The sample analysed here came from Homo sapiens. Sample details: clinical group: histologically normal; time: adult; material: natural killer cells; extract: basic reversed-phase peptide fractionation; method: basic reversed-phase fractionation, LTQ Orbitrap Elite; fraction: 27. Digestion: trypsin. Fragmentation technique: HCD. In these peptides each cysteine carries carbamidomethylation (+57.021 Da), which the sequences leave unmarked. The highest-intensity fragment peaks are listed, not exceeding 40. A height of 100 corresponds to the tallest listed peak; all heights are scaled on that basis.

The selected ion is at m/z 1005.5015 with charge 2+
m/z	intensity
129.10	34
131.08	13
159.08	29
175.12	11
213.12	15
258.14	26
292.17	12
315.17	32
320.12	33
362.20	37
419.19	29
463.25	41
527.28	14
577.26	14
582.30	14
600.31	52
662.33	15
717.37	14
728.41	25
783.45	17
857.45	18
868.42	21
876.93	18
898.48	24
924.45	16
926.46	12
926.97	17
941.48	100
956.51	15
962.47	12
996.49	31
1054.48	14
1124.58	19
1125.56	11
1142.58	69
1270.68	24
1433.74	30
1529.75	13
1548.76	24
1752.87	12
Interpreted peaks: 129.10: y1-H2O; 131.08: a2; 159.08: b2; 258.14: b3; 292.17: internal-YK; 315.17: b4; 320.12: internal-GFD; 362.20: y3; 419.19: internal-VGFD; 463.25: y4; 577.26: b6; 582.30: y5-H2O; 600.31: y5; 717.37: y12 2+; 728.41: y6; 857.45: y7; 868.42: b8; 876.93: y15 2+; 926.46: y16 2+; 926.97: y16 2+ 13C; 956.51: y8; 996.49: prec-H2O 2+; 1054.48: b10; 1124.58: y10-H2O; 1125.56: y10-NH3; 1142.58: y10; 1270.68: y11; 1433.74: y12; 1529.75: b14-H2O; 1548.76: y13; 1752.87: y15
ID: SAVGFDYKGEVEKHTSQK
Probability: 0.99
Formula: C88H136N24O30
Calculated monoisotopic mass: 2008.9854 Da
Precursor error: +1.5 ppm
Neutral mass: 2008.988 Da
Order not shown by the fragments: S1-A2, G9-E10, S16-K18